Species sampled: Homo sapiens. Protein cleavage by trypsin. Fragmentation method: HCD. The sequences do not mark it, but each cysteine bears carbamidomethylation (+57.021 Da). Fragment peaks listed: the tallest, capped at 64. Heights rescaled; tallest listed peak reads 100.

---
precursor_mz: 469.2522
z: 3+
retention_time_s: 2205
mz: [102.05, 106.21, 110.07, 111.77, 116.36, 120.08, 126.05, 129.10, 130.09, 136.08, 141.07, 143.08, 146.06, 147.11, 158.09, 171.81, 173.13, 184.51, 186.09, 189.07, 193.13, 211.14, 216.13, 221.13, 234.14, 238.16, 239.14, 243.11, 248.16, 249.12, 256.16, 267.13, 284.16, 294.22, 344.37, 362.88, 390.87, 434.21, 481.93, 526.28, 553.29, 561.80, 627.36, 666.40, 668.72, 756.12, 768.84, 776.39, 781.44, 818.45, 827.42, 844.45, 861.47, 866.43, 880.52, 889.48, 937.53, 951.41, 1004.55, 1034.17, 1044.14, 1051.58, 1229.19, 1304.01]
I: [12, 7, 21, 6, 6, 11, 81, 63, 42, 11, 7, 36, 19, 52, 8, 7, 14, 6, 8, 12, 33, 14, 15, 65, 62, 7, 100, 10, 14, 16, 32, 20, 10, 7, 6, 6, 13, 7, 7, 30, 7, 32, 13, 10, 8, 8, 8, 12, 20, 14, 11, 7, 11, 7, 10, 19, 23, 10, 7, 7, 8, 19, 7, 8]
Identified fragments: 147.11 (y1 +K) | 234.14 (y2 +S) | 666.40 (y5 +RYI) | 526.28 (y9++) | 561.80 (y10++ +A) | 284.16 (b2 +(+42.01)-QL) | 129.10 (y1-H2O) | 130.09 (y1-NH3) | 216.13 (y2-H2O) | 553.29 (y10-NH3++) | 267.13 (b2-NH3) | 143.08 (a1) | 256.16 (a2) | 243.11 (int(ANG)) | 136.08 (imm. Y)
Peptide: (+42.01)-QLANGVDRYISK
Probability correct: 90%
PTMs: acetylation on the N-terminus | Chemical formula: C61H100N18O20 | Precursor error: -1.0 ppm | Matched intensity: 36% | From protein: Complement C3 (C3, P01024) | Residues: 1420-1431 | Neutral mass: 1404.735 Da